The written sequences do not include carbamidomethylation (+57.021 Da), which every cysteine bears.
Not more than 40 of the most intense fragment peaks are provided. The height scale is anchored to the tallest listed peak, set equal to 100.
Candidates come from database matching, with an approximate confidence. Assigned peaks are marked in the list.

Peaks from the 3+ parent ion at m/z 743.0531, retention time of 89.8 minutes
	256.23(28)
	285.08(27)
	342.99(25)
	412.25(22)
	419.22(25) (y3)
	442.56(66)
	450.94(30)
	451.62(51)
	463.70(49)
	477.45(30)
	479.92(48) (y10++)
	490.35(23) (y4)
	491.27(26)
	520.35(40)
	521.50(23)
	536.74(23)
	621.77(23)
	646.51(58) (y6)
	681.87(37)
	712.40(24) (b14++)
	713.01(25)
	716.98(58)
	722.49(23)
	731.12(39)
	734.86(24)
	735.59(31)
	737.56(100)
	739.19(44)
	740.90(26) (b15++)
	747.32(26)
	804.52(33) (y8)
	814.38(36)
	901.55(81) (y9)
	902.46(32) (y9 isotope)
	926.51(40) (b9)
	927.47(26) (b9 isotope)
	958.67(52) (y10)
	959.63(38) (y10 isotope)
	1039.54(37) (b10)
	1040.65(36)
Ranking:
- LPSDPSTDIIMVGPGTGVAPFR	0.90
Modified residues: none | Chemical formula: C99H159N25O31S | Theoretical neutral mass: 2226.1355 Da | Error: +0.9 ppm

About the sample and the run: Organism: Methylorubrum extorquens PA1. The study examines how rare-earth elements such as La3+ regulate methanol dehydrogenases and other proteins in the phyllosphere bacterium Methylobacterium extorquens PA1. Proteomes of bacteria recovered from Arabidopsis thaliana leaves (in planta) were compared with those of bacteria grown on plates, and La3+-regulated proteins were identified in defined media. Proteins were subjected to digestion with trypsin. Note that the data were acquired on Orbitrap Fusion with HCD fragmentation. Fragment m/z values are accurate only to about 0.5.